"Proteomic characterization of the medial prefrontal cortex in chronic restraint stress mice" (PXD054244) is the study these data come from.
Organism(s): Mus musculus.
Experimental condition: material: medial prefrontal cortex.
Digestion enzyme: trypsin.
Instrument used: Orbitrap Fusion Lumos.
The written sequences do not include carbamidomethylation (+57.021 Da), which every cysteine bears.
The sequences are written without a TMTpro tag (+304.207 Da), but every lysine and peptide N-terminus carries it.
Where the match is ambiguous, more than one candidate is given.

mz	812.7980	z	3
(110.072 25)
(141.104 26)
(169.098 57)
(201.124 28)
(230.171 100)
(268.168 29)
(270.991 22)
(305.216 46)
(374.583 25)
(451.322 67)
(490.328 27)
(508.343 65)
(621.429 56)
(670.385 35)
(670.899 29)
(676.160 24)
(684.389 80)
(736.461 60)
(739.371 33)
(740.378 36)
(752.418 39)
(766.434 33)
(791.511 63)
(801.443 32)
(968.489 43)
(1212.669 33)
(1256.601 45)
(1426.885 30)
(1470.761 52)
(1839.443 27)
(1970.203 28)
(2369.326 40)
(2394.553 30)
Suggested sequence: KLENCNYAVDLGK (firm, 99%)
Theoretical neutral mass: 2435.3664 Da; Mass error: +2.4 ppm; Matched intensity: 32%; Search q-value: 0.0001; Species: Mus musculus; Precursor neutral mass: 2435.372 Da
Fragment annotation: 451.322 (y1) | 508.343 (y2) | 621.429 (y3) | 736.461 (y4) | 490.328 (b3^2+) | 684.389 (b6^2+) | 801.443 (b8^2+) | 305.216 (tag ion)